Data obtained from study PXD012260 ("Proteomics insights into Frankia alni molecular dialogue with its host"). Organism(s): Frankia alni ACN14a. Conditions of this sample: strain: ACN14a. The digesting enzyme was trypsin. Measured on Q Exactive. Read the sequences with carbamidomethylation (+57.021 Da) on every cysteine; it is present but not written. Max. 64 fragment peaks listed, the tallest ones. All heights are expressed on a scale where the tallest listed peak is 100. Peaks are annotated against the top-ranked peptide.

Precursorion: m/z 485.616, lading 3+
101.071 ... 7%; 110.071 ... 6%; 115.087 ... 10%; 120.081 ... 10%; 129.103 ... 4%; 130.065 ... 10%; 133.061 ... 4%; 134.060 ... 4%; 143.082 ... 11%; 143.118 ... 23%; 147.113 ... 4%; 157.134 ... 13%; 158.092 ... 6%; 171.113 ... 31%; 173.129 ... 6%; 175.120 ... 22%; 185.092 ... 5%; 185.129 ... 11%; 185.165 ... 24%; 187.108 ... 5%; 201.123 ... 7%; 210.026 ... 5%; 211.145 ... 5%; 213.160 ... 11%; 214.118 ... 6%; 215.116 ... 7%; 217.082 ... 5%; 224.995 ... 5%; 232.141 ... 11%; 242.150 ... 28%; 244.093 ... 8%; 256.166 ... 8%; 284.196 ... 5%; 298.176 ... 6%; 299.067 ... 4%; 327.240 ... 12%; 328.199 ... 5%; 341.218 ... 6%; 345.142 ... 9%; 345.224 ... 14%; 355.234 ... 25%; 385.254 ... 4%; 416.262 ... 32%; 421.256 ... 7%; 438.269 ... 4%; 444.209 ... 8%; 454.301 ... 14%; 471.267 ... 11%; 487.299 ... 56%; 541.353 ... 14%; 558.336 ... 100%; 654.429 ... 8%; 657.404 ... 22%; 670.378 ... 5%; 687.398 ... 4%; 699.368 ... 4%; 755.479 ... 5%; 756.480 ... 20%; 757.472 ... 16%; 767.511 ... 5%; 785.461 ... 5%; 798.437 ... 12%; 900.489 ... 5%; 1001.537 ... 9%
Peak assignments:
- 175.120: y1 +R
- 232.141: y2 +G
- 345.224: y3 +L
- 416.262: y4 +A
- 487.299: y5 +A
- 558.336: y6 +A
- 657.404: y7 +V
- 785.461: y8 +Q
- 900.489: y9 +D
- 1001.537: y10 +T
- 171.113: b2 +VA
- 242.150: b3 +A
- 355.234: b4 +I
- 454.301: b5 +V
- 670.378: b7 +TD
- 798.437: b8 +Q
- 158.092: y1-NH3
- 215.116: y2-NH3
- 328.199: y3-NH3
- 143.118: a2
- 327.240: a4
- 115.087: internal AA-CO
- 143.082: internal AA
- 157.134: internal AI-CO
- 173.129: internal VT-CO
- 185.129: internal AI
- 185.165: internal IV-CO
- 201.123: internal VT
- 213.160: internal IV
- 214.118: internal AAA
- 217.082: internal TD
- 244.093: internal DQ
- 256.166: internal AAI
- 284.196: internal AIV
- 345.142: internal TDQ
- 444.209: internal VTDQ
- 101.071: imm(Q)
Match: VAAIVTDQVAAALGR
Chance of being right: 99%
Modifications: none; Chemical formula: C63H111N19O20; Matched intensity: 76%; Bonds covered: 13 of 14; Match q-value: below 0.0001; Taxon: Frankia alni; Measured neutral mass: 1453.826 Da